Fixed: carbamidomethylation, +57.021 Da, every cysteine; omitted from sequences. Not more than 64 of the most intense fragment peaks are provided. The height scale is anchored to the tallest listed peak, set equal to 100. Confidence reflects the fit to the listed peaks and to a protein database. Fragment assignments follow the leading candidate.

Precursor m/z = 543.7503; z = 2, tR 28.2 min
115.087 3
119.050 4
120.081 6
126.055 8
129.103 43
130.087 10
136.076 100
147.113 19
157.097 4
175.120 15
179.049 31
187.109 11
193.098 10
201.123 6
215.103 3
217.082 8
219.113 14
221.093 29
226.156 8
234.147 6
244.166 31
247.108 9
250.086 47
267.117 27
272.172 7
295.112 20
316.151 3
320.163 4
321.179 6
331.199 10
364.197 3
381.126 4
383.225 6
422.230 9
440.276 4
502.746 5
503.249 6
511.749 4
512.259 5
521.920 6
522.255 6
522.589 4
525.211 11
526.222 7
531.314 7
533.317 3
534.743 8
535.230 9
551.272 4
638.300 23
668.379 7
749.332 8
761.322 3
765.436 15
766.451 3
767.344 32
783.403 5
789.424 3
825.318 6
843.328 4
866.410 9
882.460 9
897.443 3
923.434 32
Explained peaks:
- y1, 147.113
- y2, 234.147
- y3, 321.179
- y4, 422.230
- y5, 551.272
- y6, 638.300
- y7, 767.344
- y8, 866.410
- y9, 923.434
- b2, 221.093
- b3, 320.163
- y1-H2O, 129.103
- y1-NH3, 130.087
- y7-H2O, 749.332
- a2, 193.098
- precursor-H2O(2+), 534.743
- precursor-NH3(2+), 535.230
- int(GV), 157.097
- int(ES), 217.082
- int(VES), 316.151
- Imm-Y, 136.076
Top hit: YGVESETSSK
Conf.: 0.99
Other possibilities: -
Monoisotopic mass: 1085.4877 Da
Mass error: -1.5 ppm
Intensity explained: 49%
Backbone bonds with an ion: 9 of 9
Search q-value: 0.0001
Order not shown by the fragments: none

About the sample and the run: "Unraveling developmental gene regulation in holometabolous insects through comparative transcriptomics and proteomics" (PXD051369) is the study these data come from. Source organism: Bombyx mori. Sample details: material: whole animal; time: pupa, day 3 post-pupation; stage: pupa. Proteolytic enzyme: trypsin. The fragmentation method was HCD, and the measurements were made on Orbitrap Exploris 480.